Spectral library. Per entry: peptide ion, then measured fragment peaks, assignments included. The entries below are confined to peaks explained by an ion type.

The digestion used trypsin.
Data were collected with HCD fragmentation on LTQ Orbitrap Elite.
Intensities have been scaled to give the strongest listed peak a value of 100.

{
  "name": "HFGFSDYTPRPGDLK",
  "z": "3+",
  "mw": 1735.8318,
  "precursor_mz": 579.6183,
  "mz": [120.081, 129.102, 130.086, 136.076, 147.113, 257.139, 260.196, 285.134, 691.283, 739.330, 782.457, 800.396, 883.503, 1248.630, 1249.625],
  "intensity": [63, 90, 25, 100, 74, 55, 88, 86, 23, 66, 32, 20, 14, 18, 18],
  "ion": ["imm F", "y1-H2O", "y1-NH3", "imm Y", "y1", "a2", "y2", "b2", "b6", "b13(2+)", "y7", "y14(2+)", "y8", "y11", "y11 13C"]
}
ID confidence: firm, 99%

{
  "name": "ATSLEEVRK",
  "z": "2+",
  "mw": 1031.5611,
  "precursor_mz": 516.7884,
  "mz": [129.102, 130.087, 145.097, 147.114, 155.082, 173.092, 173.129, 201.124, 242.115, 303.213, 387.231, 402.288, 421.742, 430.746, 472.266, 481.274, 507.780, 508.273, 531.329, 642.367, 660.369, 773.456, 842.479, 843.462, 860.484, 961.533],
  "intensity": [34, 8, 37, 11, 15, 32, 32, 17, 32, 8, 13, 16, 14, 37, 8, 29, 23, 12, 33, 7, 89, 39, 7, 8, 100, 8],
  "ion": ["y1-H2O", "y1-NH3", "a2", "y1", "b2-H2O", "b2", "int SL-CO", "int SL", "b3-H2O", "y2", "y6(2+)", "y3", "y7-H2O(2+)", "y7(2+)", "y8-H2O(2+)", "y8(2+)", "prec-H2O(2+)", "prec-NH3(2+)", "y4", "y5-H2O", "y5", "y6", "y7-H2O", "y7-NH3", "y7", "y8"]
}
ID confidence: firm, 99%

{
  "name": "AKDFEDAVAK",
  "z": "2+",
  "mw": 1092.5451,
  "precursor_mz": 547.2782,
  "mz": [120.082, 129.103, 130.087, 147.113, 183.112, 200.139, 218.151, 297.157, 315.168, 317.219, 388.256, 392.146, 507.173, 511.761, 632.326, 706.301, 777.354, 779.394, 876.408, 894.428],
  "intensity": [2, 55, 3, 7, 3, 10, 7, 1, 4, 2, 3, 1, 1, 9, 4, 1, 3, 9, 4, 100],
  "ion": ["imm F", "y1-H2O", "y1-NH3", "y1", "b2-NH3", "b2", "y2", "b3-H2O", "b3", "y3", "y4", "int DFE", "int DFED", "y9(2+)", "y6", "b6", "b7", "y7", "b8", "y8"]
}
ID confidence: firm, 99%

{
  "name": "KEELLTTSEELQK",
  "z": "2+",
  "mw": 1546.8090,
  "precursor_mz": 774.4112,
  "mz": [129.102, 147.113, 240.134, 258.147, 585.361, 613.354, 834.419, 935.468, 1048.558, 1161.635],
  "intensity": [100, 37, 33, 90, 31, 45, 43, 97, 62, 48],
  "ion": ["y1-H2O", "y1", "b2-H2O", "b2", "a5", "b5", "y7", "y8", "y9", "y10"]
}
ID confidence: firm, 99%

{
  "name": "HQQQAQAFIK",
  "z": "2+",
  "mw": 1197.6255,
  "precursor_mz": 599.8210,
  "mz": [120.081, 129.102, 130.087, 147.113, 249.099, 260.198, 266.123, 361.173, 396.692, 478.307, 593.279, 721.343, 792.375, 916.501, 933.520, 939.448, 1052.531, 1061.579],
  "intensity": [96, 100, 32, 84, 25, 23, 47, 33, 15, 13, 15, 23, 50, 23, 43, 44, 15, 20],
  "ion": ["imm F", "y1-H2O", "y1-NH3", "y1", "b2-NH3", "y2", "b2", "b6(2+)", "b7(2+)", "y4", "b5", "b6", "b7", "y8-NH3", "y8", "b8", "b9", "y9"]
}
ID confidence: firm, 99%

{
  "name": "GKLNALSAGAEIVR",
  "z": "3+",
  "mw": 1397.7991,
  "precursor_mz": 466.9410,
  "mz": [175.119, 322.694, 387.274, 484.291, 516.313, 541.801, 587.349, 644.374, 802.441],
  "intensity": [38, 17, 42, 32, 54, 28, 32, 100, 43],
  "ion": ["y1", "y6(2+)", "y3", "b5", "y4", "y11-H2O(2+)", "y5", "y6", "y8"]
}
ID confidence: firm, 99%